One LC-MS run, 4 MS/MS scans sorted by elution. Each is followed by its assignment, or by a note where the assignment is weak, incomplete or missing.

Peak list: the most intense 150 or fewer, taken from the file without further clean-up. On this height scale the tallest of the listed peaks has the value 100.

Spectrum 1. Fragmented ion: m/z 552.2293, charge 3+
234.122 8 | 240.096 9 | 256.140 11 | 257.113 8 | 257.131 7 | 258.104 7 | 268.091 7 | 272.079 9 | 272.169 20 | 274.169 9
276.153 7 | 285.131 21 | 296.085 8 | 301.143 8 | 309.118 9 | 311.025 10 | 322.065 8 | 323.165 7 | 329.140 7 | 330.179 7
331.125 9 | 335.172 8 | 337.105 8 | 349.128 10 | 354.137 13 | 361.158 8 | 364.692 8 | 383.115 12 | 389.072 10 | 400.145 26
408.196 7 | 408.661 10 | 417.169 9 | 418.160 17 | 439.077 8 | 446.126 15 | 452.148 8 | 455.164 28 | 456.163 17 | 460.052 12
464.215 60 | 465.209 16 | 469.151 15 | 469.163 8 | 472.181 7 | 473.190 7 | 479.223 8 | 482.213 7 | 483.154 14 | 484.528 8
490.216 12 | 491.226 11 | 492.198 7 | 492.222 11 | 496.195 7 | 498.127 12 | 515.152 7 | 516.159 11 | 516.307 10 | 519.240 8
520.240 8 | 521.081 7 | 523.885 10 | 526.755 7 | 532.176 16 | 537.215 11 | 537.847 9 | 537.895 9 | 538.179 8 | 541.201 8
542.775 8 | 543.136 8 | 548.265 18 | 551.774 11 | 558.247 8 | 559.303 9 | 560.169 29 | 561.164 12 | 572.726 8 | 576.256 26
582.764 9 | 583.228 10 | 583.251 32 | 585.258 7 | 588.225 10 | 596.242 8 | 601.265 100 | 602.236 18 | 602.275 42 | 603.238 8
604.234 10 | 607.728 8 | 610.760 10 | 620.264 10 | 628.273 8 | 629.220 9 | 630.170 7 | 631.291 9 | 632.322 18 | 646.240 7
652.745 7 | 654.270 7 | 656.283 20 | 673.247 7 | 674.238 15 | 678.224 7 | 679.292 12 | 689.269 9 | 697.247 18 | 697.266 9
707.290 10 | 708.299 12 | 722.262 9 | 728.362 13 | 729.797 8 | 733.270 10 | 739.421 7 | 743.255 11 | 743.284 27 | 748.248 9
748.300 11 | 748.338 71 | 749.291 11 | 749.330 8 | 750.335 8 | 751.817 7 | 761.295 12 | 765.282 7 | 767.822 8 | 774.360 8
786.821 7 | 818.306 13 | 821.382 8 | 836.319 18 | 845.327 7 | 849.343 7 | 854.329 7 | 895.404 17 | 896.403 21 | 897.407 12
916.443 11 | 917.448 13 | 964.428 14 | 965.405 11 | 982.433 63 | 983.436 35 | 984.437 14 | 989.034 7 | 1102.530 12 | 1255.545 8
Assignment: NT(-h2o)SDC(cam)ISFFHGMEK [35%] / NTS(-h2o)DC(cam)ISFFHGMEK [25%] / NTSD(-h2o)C(cam)ISFFHGMEK [25%]
The fragments leave the site open.
Matched peaks (top candidate): 268.091 (b3-NH3), 276.153 (y2), 301.143 (y5^2), 383.115 (b4-NH3), 400.145 (b4), 446.126 (int(T(-h2o)SDC(cam))), 455.164 (int(HGME)), 464.215 (y4), 473.190 (int(FHGM)), 532.176 (a5), 543.136 (b5-NH3), 548.265 (y9^2), 560.169 (b5), 583.251 (y5-H2O), 596.242 (b10^2), 601.265 (y5), 628.273 (y10^2), 673.247 (b6), 743.255 (b7-NH3), 748.338 (y6), 895.404 (y7), 964.428 (y8-H2O), 965.405 (y8-NH3), 982.433 (y8), 983.436 (y8 isotope), 984.437 (y8 2nd isotope), 1255.545 (y10)

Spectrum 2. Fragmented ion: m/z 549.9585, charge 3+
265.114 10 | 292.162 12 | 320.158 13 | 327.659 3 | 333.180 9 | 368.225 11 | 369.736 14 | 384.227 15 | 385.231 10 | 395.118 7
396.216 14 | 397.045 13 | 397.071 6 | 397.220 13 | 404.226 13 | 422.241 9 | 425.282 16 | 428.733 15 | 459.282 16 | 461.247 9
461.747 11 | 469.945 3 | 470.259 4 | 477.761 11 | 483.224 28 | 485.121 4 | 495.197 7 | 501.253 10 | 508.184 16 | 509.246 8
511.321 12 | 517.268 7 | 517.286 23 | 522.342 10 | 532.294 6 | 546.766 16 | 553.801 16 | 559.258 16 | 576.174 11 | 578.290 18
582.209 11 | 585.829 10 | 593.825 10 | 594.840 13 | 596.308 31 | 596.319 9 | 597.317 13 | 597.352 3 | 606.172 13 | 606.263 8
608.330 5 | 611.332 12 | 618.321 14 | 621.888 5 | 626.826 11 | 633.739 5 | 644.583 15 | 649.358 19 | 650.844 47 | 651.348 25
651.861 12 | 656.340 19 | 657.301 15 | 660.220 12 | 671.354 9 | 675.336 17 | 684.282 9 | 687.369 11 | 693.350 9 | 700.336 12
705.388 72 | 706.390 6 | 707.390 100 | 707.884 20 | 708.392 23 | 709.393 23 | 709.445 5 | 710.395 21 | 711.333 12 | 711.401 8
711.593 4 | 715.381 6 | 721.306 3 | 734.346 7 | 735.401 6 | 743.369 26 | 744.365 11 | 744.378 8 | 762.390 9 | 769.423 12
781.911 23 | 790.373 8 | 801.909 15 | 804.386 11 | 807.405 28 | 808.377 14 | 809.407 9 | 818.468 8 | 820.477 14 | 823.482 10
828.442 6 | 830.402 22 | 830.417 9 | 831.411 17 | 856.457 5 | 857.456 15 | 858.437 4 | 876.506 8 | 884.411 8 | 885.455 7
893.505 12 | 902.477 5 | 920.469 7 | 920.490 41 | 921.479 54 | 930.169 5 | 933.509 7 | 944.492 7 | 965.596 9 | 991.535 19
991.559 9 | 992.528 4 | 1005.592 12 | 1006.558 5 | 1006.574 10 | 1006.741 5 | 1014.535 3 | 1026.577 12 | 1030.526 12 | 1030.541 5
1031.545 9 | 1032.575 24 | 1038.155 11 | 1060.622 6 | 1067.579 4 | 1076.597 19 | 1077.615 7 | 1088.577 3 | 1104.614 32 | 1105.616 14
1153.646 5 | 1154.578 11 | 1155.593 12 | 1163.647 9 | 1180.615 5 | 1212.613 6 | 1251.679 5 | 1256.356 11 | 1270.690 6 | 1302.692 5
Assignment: SFLNRPDLPNLAYK [90%]
Modifications: none | Error: -14.8 ppm | Explained intensity: 17% | Order not shown by the fragments: S1-F2, L11-K14
Matched peaks: 292.162 (y2-H2O), 593.825 (y10^2), 608.330 (y5), 618.321 (b5), 650.844 (y11^2), 651.348 (y11^2 isotope), 705.388 (y6), 706.390 (y6 isotope), 707.390 (y12^2), 715.381 (b6), 818.468 (y7), 830.417 (b7), 933.509 (y8), 1030.541 (y9), 1154.578 (b10)

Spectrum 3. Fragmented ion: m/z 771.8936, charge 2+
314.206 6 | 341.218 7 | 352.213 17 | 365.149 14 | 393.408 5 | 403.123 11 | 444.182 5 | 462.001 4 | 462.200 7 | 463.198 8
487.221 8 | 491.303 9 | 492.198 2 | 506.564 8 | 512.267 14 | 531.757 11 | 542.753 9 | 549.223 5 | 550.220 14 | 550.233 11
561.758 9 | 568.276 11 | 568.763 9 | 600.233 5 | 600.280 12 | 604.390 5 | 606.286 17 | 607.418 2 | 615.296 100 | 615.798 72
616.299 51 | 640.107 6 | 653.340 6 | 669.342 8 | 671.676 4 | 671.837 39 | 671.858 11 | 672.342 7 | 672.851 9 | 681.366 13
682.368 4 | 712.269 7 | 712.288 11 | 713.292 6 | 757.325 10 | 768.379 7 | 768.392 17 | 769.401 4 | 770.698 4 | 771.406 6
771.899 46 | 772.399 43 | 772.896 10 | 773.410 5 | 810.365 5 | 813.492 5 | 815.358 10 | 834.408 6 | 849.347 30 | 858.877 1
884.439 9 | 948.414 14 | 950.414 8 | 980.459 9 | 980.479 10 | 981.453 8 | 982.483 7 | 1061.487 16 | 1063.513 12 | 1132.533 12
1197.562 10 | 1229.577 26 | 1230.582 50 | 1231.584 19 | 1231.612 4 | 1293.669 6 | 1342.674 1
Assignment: SIIPAIVHYSPDCK [99%]
Modifications: none | Error: -12.0 ppm | Explained intensity: 55% | Order not shown by the fragments: S1-I2, A5-I6, C13-K14
Matched peaks: 314.206 (b3), 365.149 (y3), 403.123 (int(SPDC)), 444.182 (y4-H2O), 462.200 (y4), 487.221 (int(VHYS)), 549.223 (y5), 606.286 (y11-H2O^2), 615.296 (y11^2), 615.798 (y11^2 isotope), 616.299 (y11^2 2nd isotope), 671.837 (y12^2), 672.342 (y12^2 isotope), 681.366 (int(PAIVHY)), 682.368 (int(PAIVHY) isotope), 712.288 (y6), 713.292 (y6 isotope), 771.899 (precursor^2), 772.399 (precursor^2 isotope), 772.896 (precursor^2 2nd isotope), 813.492 (b8-H2O), 849.347 (y7), 948.414 (y8), 1132.533 (y10), 1229.577 (y11), 1293.669 (b12), 1342.674 (y12)

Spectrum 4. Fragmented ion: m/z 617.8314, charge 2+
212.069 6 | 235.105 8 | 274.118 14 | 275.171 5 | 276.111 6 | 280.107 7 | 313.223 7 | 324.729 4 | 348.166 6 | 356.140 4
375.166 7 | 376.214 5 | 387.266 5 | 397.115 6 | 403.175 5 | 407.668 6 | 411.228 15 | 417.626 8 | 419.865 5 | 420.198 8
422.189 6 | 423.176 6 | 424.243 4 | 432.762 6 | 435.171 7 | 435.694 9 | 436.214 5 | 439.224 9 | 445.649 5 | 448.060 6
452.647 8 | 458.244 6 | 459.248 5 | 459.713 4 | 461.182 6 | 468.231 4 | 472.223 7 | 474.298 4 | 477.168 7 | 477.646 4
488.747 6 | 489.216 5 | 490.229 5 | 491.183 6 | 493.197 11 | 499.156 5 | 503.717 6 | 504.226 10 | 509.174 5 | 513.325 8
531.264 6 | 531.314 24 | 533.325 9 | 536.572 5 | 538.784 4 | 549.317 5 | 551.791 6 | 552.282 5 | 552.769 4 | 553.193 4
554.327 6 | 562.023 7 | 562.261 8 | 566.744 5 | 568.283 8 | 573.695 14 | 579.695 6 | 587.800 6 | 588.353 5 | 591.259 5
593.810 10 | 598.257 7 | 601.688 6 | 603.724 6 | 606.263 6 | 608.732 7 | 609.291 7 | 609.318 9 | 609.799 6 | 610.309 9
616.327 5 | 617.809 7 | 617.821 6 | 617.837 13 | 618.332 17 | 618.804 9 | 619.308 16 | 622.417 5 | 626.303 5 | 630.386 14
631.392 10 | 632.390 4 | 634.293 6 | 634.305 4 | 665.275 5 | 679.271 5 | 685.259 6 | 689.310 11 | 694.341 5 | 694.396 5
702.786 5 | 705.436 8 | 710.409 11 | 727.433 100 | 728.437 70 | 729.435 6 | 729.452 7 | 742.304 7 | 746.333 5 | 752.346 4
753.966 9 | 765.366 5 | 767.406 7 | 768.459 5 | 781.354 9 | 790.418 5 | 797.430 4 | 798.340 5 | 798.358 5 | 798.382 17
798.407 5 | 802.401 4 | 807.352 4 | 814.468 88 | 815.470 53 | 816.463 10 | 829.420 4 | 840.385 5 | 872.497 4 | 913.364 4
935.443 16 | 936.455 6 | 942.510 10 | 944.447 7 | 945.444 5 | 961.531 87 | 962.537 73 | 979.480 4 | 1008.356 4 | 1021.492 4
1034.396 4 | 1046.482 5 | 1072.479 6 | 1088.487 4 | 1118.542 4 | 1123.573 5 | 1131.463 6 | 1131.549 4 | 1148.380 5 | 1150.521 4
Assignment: LC(cam)FSPVGSVLR [99%]
Modifications: carbamidomethylation on C2 | Error: -4.6 ppm | Explained intensity: 41% | Order not shown by the fragments: L1-C2, V9-R11
Matched peaks: 274.118 (b2), 387.266 (y3), 403.175 (b3-H2O), 474.298 (y4), 531.314 (y5), 552.282 (y10-H2O^2), 552.769 (y10-NH3^2), 609.318 (precursor-NH3^2), 617.821 (precursor^2), 630.386 (y6), 631.392 (y6 isotope), 632.390 (y6 2nd isotope), 710.409 (y7-NH3), 727.433 (y7), 728.437 (y7 isotope), 729.435 (y7 2nd isotope), 814.468 (y8), 815.470 (y8 isotope), 961.531 (y9), 962.537 (y9 isotope)

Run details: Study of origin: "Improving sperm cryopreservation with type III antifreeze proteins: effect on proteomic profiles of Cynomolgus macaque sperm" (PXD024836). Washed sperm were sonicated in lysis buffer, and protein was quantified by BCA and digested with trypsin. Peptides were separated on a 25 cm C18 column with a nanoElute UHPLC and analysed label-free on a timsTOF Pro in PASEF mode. Experimental condition: organism: Macaca fascicularis; material: sperm. The digest was prepared with trypsin. Analysis was carried out on timsTOF Pro.